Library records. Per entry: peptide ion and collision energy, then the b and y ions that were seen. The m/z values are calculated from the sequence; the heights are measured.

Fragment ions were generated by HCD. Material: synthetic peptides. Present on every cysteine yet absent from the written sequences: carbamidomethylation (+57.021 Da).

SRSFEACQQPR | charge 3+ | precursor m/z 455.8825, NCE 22
136.59 | 2 (y2++)
175.12 | 5 (y1)
200.62 | 1 (y3++)
244.14 | 3 (b2)
264.65 | 7 (y4++)
272.17 | 60 (y2)
304.15 | 13 (b5++)
339.66 | 30 (b6++)
344.66 | 34 (y5++)
380.18 | 13 (y6++)
400.23 | 50 (y3)
419.68 | 23 (b7++)
444.70 | 1 (y7++)
478.24 | 21 (b4)
483.71 | 9 (b8++)
528.29 | 100 (y4)
547.74 | 10 (b9++)
607.28 | 55 (b5)
678.32 | 65 (b6)
688.32 | 38 (y5)
759.36 | 14 (y6)
838.35 | 12 (b7)
888.40 | 1 (y7)
966.41 | 4 (b8)
1094.47 | 1 (b9)

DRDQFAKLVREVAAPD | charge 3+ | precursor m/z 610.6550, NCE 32
134.04 | 3 (y1)
231.10 | 78 (y2)
302.13 | 4 (y3)
387.16 | 2 (b3)
615.34 | 3 (b10++)
662.29 | 2 (b5)
679.86 | 2 (b11++)
729.40 | 7 (b12++)
733.33 | 6 (b6)
764.92 | 32 (b13++)
800.43 | 100 (b14++)
856.45 | 2 (y8)
969.54 | 4 (y9)

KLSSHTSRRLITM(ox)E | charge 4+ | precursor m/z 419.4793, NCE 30
148.06 | 60 (y1)
242.19 | 5 (b2)
277.16 | 4 (b5++)
295.10 | 4 (y2)
329.22 | 2 (b3)
351.87 | 2 (b9+++)
389.56 | 1 (b10+++)
396.14 | 1 (y3)
416.25 | 3 (b4)
420.56 | 4 (y10+++)
427.26 | 7 (b11+++)
460.94 | 100 (b12+++)
478.58 | 7 (y12+++)
509.95 | 62 (b13+++)
511.28 | 5 (y8++)
516.27 | 12 (y13+++)
553.31 | 6 (b5)
561.80 | 20 (y9++)
630.33 | 2 (y10++)
640.38 | 1 (b11++)
673.85 | 6 (y11++)
690.91 | 5 (b12++)
717.36 | 8 (y12++)

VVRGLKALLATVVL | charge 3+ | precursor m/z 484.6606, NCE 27
132.10 | 100 (y1)
199.14 | 6 (b2)
231.17 | 39 (y2)
355.25 | 4 (b3)
362.75 | 1 (b7++)
419.29 | 4 (b8++)
475.83 | 10 (b9++)
511.35 | 21 (b10++)
525.35 | 28 (b5)
561.87 | 58 (b11++)
611.41 | 94 (b12++)
653.45 | 7 (b6)
660.94 | 17 (b13++)
724.48 | 6 (b7)
837.57 | 8 (b8)
950.65 | 5 (b9)
1021.69 | 5 (b10)
1122.74 | 2 (b11)

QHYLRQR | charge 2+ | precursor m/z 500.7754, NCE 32
175.12 | 100 (y1)
266.12 | 39 (b2)
303.18 | 31 (y2)
368.22 | 6 (y5++)
413.72 | 18 (b6++)
429.19 | 15 (b3)
436.75 | 78 (y6++)
459.28 | 12 (y3)
572.36 | 22 (y4)
698.37 | 20 (b5)
735.43 | 56 (y5)
826.43 | 48 (b6)

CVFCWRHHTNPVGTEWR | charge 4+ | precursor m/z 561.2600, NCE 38
175.12 | 30 (y1)
260.11 | 13 (b2)
361.20 | 43 (y2)
407.17 | 2 (b3)
455.20 | 2 (b6++)
466.87 | 3 (b10+++)
490.24 | 11 (y3)
591.29 | 10 (y4)
592.26 | 3 (b8++)
642.78 | 3 (b9++)
648.31 | 100 (y5)
699.80 | 24 (b10++)
747.38 | 16 (y6)
844.43 | 25 (y7)
909.39 | 8 (b6)
958.47 | 7 (y8)
1046.44 | 11 (b7)

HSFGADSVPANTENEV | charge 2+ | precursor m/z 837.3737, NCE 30
118.09 | 1 (y1)
225.10 | 17 (b2)
247.13 | 3 (y2)
361.17 | 10 (y3)
372.17 | 6 (b3)
429.19 | 3 (b4)
490.21 | 2 (y4)
500.23 | 9 (b5)
591.26 | 4 (y5)
592.77 | 6 (b12++)
615.25 | 18 (b6)
702.28 | 22 (b7)
705.30 | 4 (y6)
714.31 | 2 (b14++)
778.83 | 7 (b15++)
801.35 | 100 (b8)
873.39 | 67 (y8)
898.41 | 2 (b9)
969.44 | 12 (b10)
1083.49 | 11 (b11)
1184.53 | 5 (b12)
1313.58 | 12 (b13)
1427.62 | 4 (b14)

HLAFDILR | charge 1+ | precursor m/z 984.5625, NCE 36
175.12 | 63 (y1)
251.15 | 93 (b2)
322.19 | 46 (b3)
401.29 | 100 (y3)
584.28 | 41 (b5)